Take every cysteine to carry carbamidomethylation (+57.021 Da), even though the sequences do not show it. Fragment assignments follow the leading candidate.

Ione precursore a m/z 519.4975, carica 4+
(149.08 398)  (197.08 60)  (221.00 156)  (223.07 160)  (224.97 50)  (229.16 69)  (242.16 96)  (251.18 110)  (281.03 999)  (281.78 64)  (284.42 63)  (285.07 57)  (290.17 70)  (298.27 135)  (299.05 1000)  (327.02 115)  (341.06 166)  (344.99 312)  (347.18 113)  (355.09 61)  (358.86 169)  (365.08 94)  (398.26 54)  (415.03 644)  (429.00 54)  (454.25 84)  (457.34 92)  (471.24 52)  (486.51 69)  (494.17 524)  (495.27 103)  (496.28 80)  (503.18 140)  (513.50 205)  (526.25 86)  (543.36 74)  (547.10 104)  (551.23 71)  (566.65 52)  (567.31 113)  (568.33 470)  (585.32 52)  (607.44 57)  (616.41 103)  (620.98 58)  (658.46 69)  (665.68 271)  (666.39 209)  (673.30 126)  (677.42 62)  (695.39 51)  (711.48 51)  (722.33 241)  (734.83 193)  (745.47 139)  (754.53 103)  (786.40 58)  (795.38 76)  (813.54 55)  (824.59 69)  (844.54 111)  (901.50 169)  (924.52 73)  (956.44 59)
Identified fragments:
242.16 → y2
471.24 → y4
568.33 → y5
956.44 → y8
547.10 → y9(2+)
620.98 → y10(2+)
677.42 → y11(2+)
734.83 → y12(2+)
251.18 → b2
365.08 → b3
494.17 → b4
607.44 → b5
722.33 → b6
754.53 → b12(2+)
454.25 → y4-17
347.18 → b3-18
745.47 → b12-18(2+)
223.07 → a2
495.27 → b4 13C
Candidate sequences: {"HLNEIDLFHCIDPNDSK[Label:13C(6)15N(2)]": "firm, 99%"}
Error: -2.9 ppm; Matched intensity: 28%; Backbone bonds with an ion: 11 of 16; Protein match: Prostaglandin E synthase 3 (PTGES3, Q15185); Residues: 49-65; Species: Homo sapiens

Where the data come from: Sample organism: Homo sapiens. Conditions of this sample: strain: HEK293 Flp-In T-REx; material: whole cell lysate; medium: SILAC DMEM high glucose with 10% dialyzed FBS; time: 72 h after siRNA transfection; silac mix: TRABD siRNA versus non-targeting siRNA. The peptides come from proteins digested with trypsin. Acquisition details: instrument Orbitrap Ascend, fragmentation HCD. MS2 resolution: low (0.5 m/z tolerance).